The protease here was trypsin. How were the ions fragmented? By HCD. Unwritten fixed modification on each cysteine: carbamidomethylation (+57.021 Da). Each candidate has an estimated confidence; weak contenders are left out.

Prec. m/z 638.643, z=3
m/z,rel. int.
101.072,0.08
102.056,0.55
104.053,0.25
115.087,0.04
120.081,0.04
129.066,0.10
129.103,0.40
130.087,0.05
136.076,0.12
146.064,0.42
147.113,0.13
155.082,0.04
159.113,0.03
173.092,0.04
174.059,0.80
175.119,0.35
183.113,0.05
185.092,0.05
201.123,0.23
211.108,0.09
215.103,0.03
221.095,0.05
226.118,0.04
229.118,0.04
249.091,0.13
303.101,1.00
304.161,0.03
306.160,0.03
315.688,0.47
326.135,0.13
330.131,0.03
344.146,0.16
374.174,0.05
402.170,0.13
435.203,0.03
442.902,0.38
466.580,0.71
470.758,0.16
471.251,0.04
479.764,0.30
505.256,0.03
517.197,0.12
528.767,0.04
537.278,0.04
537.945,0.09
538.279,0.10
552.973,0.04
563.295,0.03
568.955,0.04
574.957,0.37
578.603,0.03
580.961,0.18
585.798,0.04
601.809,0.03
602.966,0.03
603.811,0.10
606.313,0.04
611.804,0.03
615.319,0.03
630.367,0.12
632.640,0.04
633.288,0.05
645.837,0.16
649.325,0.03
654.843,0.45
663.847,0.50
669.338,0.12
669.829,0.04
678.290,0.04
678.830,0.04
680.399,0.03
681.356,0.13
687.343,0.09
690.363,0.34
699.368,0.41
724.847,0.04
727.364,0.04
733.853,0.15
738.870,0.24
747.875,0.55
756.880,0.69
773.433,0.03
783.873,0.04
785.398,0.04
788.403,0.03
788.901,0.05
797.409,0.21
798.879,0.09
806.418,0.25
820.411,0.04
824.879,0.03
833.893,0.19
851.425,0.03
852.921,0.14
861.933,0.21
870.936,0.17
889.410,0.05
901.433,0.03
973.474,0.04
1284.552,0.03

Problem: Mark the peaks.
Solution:
y1+ 175.119
y2+ 304.161
y5+ 630.367
y5++ 315.688
y8++ 479.764
y9++ 537.278
y11++ 615.319
y12++ 663.847
y13++ 699.368
y14++ 756.880
y15++ 806.418
y15+++ 537.945
y16++ 870.936
y16+++ 580.961
b1+ 174.059
b2+ 303.101
b3+ 402.170
b4+ 517.197
b12+ 1284.552
y8-H2O++ 470.758
y8-NH3++ 471.251
y9-NH3++ 528.767
y11-H2O++ 606.313
y12-H2O++ 654.843
y13-H2O++ 690.363
y14-H2O++ 747.875
y15-H2O++ 797.409
y16-H2O++ 861.933
a1+ 146.064
a3+ 374.174
p-H2O+++ 632.640
PG internal 155.082
EV-CO internal 201.123
EV-H2O internal 211.108
VD internal 215.103
APG internal 226.118
EV internal 229.118
EVD-H2O internal 326.135
EVD internal 344.146
immonium E 102.056
immonium M 104.053
y15+++ M+1 538.279

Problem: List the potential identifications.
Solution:
1. [Acetyl]-MEVDAPGVDGRDGLRER: 0.99